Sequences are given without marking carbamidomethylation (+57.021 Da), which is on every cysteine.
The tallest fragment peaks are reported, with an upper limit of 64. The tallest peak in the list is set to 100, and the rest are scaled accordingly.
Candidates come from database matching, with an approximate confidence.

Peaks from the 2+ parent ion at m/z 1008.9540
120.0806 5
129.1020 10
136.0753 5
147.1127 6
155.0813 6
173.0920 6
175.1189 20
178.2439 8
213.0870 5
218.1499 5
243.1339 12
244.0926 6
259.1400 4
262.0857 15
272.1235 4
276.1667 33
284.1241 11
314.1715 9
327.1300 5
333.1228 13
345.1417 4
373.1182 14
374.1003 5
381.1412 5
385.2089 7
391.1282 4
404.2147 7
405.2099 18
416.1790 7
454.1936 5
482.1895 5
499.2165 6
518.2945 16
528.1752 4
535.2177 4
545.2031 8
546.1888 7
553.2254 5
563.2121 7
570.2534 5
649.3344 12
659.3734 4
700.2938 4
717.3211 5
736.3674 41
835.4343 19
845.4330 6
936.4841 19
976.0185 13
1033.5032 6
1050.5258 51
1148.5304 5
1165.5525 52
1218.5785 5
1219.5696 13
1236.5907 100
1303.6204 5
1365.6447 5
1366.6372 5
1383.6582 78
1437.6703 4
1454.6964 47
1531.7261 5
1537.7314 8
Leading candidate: ATENM[Oxidation]AFADNTVSMLETR, probability 0.99
PTMs: oxidation on M5 | Precursor error: +0.3 ppm | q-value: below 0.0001
Fragment annotation:
m/z 175.1189: y1
m/z 276.1667: y2
m/z 405.2099: y3
m/z 518.2945: y4
m/z 649.3344: y5
m/z 736.3674: y6
m/z 835.4343: y7
m/z 936.4841: y8
m/z 1050.5258: y9
m/z 1165.5525: y10
m/z 1236.5907: y11
m/z 1383.6582: y12
m/z 1454.6964: y13
m/z 173.0920: b2
m/z 416.1790: b4
m/z 563.2121: b5
m/z 259.1400: y2-NH3
m/z 1033.5032: y9-NH3
m/z 1148.5304: y10-NH3
m/z 1218.5785: y11-H2O
m/z 1219.5696: y11-NH3
m/z 1365.6447: y12-H2O
m/z 1366.6372: y12-NH3
m/z 1437.6703: y13-NH3
m/z 1537.7314: y14-CH4SO
m/z 155.0813: b2-H2O
m/z 284.1241: b3-H2O
m/z 499.2165: b5-CH4SO
m/z 545.2031: b5-H2O
m/z 546.1888: b5-NH3
m/z 570.2534: b6-CH4SO
m/z 717.3211: b7-CH4SO
m/z 535.2177: a5
m/z 243.1339: internal LE
m/z 244.0926: internal EN
m/z 262.0857: internal NM[Oxidation]
m/z 327.1300: internal TEN-H2O
m/z 333.1228: internal NM[Oxidation]A
m/z 345.1417: internal TEN
m/z 373.1182: internal ENM[Oxidation]-H2O
m/z 391.1282: internal ENM[Oxidation]
m/z 120.0806: imm F

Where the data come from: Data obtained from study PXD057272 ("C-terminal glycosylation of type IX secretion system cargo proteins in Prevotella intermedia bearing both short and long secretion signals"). This sample is of Prevotella intermedia ATCC 25611 = DSM 20706 origin. The sample: strain: ATCC 25611; medium: brain-heart infusion and tryptic soy broth with hemin, vitamin K and cysteine; time: 24 h growth. Digestion of the proteins employed trypsin. MS used: Orbitrap Fusion Lumos.